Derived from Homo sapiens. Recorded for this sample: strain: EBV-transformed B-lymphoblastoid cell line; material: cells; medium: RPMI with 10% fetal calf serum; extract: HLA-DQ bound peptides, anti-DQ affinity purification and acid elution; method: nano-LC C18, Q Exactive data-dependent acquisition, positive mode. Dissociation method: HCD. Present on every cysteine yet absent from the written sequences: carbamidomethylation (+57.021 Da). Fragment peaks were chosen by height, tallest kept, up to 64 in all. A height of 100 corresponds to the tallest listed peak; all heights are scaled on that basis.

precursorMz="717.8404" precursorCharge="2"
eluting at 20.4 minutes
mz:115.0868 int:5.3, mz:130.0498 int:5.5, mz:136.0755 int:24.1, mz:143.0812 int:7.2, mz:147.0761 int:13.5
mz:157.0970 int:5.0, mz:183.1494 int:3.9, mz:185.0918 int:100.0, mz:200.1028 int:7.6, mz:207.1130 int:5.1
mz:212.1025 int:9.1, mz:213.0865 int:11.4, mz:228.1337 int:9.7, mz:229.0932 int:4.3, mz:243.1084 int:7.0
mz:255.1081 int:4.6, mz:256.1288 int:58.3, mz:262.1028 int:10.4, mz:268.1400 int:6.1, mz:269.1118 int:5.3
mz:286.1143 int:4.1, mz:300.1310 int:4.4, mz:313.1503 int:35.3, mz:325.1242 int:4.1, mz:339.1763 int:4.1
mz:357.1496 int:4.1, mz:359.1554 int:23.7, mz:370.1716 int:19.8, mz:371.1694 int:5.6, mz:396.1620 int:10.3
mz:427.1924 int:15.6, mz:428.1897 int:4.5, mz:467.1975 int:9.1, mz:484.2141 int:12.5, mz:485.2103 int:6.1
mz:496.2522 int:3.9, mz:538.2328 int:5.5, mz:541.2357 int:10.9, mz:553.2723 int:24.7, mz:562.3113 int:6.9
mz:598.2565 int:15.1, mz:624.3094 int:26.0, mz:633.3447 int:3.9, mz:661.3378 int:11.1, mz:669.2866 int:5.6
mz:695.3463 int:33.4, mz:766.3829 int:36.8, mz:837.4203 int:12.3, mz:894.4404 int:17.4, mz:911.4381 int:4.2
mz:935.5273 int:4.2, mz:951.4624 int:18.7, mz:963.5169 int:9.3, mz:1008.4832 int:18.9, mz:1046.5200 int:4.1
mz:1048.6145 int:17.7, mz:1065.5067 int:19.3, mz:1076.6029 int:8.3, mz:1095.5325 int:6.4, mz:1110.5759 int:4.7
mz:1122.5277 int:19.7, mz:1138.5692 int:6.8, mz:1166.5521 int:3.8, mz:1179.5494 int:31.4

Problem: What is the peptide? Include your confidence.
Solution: (+42.01)-AAAGGGGGGAAAAGRAYS (firm)

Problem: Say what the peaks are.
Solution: 115.0868 -> internal-AA-CO; 136.0755 -> imm Y; 143.0812 -> internal-AA; 157.0970 -> a2; 185.0918 -> b2; 200.1028 -> internal-AAG; 228.1337 -> a3; 229.0932 -> internal-GGGG; 243.1084 -> internal-AGGG; 256.1288 -> b3; 269.1118 -> y2; 313.1503 -> b4; 370.1716 -> b5; 427.1924 -> b6; 484.2141 -> b7; 496.2522 -> y4; 541.2357 -> b8; 553.2723 -> y5; 598.2565 -> b9; 624.3094 -> y6; 695.3463 -> y7; 766.3829 -> y8; 837.4203 -> y9; 894.4404 -> y10; 951.4624 -> y11; 1008.4832 -> y12; 1065.5067 -> y13; 1095.5325 -> b15; 1122.5277 -> y14; 1179.5494 -> y15

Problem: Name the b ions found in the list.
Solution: b2, b3, b4, b5, b6, b7, b8, b9 and b15.

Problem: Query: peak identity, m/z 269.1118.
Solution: The annotation at m/z 269.1118 is y2, which stands for the last 2 residues (YS), charge 1+.